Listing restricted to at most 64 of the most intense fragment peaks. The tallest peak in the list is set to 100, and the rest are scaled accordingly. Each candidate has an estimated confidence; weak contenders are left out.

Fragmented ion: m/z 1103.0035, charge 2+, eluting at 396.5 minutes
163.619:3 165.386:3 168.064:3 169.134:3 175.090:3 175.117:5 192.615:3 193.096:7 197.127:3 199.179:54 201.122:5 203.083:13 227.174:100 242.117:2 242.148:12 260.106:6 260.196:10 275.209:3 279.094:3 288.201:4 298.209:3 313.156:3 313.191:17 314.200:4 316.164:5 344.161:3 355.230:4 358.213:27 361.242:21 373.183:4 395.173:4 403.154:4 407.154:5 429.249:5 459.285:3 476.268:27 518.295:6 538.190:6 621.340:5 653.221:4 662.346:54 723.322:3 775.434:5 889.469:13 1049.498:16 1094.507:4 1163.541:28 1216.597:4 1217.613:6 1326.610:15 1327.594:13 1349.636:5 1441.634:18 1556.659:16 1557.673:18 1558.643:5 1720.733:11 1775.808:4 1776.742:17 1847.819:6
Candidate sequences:
#1 LLMAGYDDYNC(+57.02)NIWDTLK - confident, 99%
Modified residues: carbamidomethylation on C11 | Calculated monoisotopic mass: 2203.9918 Da | Backbone bonds with an ion: 14 of 17 | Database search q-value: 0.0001 | Source protein: G protein beta 1 subunit (TRIADDRAFT_64010, B3RZG6) | Precursor neutral mass: 2203.992 Da | Residues whose order the peaks leave open: G5-Y6, L17-K18
Fragment assignments:
| m/z | ion |
|---|---|
| 175.090 | internal MA-CO |
| 199.179 | a2 |
| 203.083 | internal MA |
| 227.174 | b2 |
| 260.106 | internal MAG |
| 260.196 | y2 |
| 279.094 | internal YD |
| 358.213 | b3 |
| 361.242 | y3 |
| 407.154 | internal AGYD |
| 429.249 | b4 |
| 476.268 | y4 |
| 662.346 | y5 |
| 775.434 | y6 |
| 889.469 | y7 |
| 1049.498 | y8 |
| 1163.541 | y9 |
| 1326.610 | y10 |
| 1441.634 | y11 |
| 1556.659 | y12 |
| 1557.673 | y12 isotope |
| 1776.742 | y14 |

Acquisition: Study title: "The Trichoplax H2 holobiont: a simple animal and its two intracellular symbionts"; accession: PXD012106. Sample organism: Trichoplax sp. H2. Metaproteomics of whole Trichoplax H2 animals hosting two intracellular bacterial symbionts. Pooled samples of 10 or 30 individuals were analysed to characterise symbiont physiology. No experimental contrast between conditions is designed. Sample conditions: material: whole animals. enzyme=trypsin. Mass spectrometer: Q Exactive. Fragmentation method: HCD.